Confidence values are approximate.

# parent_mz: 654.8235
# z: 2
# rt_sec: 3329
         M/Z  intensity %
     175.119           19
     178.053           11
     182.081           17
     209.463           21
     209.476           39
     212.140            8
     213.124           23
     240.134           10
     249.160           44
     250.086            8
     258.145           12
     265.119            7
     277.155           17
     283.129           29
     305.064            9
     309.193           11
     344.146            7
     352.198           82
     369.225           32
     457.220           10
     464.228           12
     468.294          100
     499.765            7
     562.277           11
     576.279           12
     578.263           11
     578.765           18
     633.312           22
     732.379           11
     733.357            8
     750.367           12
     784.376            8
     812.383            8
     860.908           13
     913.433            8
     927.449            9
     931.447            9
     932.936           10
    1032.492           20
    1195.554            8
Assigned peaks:
182.081 → y1
240.134 → internal-GVT-H2O
249.160 → a2
258.145 → internal-GVT
265.119 → y2-H2O
277.155 → b2
283.129 → y2
457.220 → y8-H2O^2
464.228 → b8^2
576.279 → y5
784.376 → y7
913.433 → y8-H2O
927.449 → b8
931.447 → y8
1032.492 → y9
1195.554 → y10
ID: IYTFHAHGVTY 99%
Modified residues: none; Elemental formula: C63H85N15O16; Share of listed intensity explained: 32%; Bond coverage: 8 of 10; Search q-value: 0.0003; Species: Mus musculus; Precursor neutral mass: 1307.632 Da; Stretches of unproven order: H5-A6, H7-G8

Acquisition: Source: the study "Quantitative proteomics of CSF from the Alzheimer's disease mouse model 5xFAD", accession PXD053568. Source organism: Mus musculus. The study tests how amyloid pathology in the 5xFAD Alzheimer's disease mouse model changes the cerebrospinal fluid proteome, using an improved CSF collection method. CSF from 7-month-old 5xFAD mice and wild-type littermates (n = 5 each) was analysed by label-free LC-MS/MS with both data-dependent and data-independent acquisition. Experimental condition: material: cerebrospinal fluid. Proteins were digested with trypsin. Instrument = Q Exactive HF; fragmentation = HCD.